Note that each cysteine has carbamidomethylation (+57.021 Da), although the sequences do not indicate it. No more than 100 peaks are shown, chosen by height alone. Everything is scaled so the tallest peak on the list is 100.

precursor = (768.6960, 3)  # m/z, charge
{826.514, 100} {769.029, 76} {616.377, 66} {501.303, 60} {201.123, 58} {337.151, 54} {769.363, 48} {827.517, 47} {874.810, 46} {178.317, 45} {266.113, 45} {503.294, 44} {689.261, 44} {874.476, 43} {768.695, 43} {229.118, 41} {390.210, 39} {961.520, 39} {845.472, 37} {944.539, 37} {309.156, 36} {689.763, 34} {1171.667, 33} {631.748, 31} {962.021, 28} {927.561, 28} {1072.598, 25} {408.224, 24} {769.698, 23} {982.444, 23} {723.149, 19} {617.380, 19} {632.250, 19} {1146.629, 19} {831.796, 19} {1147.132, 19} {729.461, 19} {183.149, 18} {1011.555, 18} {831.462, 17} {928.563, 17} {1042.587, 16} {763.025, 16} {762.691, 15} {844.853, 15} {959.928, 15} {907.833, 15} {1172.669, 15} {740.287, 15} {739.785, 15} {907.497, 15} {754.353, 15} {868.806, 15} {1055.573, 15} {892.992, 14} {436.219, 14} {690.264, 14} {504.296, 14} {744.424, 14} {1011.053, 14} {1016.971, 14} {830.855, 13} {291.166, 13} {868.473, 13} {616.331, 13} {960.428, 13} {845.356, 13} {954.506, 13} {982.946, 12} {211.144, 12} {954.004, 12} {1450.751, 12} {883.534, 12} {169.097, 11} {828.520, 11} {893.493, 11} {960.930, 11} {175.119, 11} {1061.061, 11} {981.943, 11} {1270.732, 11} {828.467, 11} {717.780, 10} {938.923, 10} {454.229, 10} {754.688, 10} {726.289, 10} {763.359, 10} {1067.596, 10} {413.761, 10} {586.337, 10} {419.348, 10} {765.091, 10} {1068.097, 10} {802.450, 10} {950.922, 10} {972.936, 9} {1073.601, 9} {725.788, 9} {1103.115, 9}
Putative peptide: DLLSTYDFPGDDTPIIIGSAR with a calcium ion in place of two protons (+37.947 Da); the site is not settled
Estimated confidence: 90%
Assignments: 826.514 = y8, 769.029 = prec 3+ iso1, 616.377 = y6, 201.123 = a2, 769.363 = prec 3+ iso2, 827.517 = y8 iso1, 503.294 = y5, 768.695 = prec 3+, 229.118 = b2, 390.210 = y4, 927.561 = y9, 769.698 = prec 3+ iso3, 982.444 = y18 2+ iso1, 617.380 = y6 iso1, 729.461 = y7, 928.563 = y9 iso1, 1042.587 = y10, 763.025 = prec-H2O 3+ iso1, 762.691 = prec-H2O 3+, 504.296 = y5 iso1, 982.946 = y18 2+ iso2, 828.520 = y8 iso2, 175.119 = y1, 981.943 = y18 2+, 763.359 = prec-H2O 3+ iso2, 413.761 = y8 2+, 972.936 = y18-H2O 2+

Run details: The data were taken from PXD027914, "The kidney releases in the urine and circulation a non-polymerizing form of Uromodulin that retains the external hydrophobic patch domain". Peptides were produced with trypsin as the protease. Fragment ions were generated by HCD.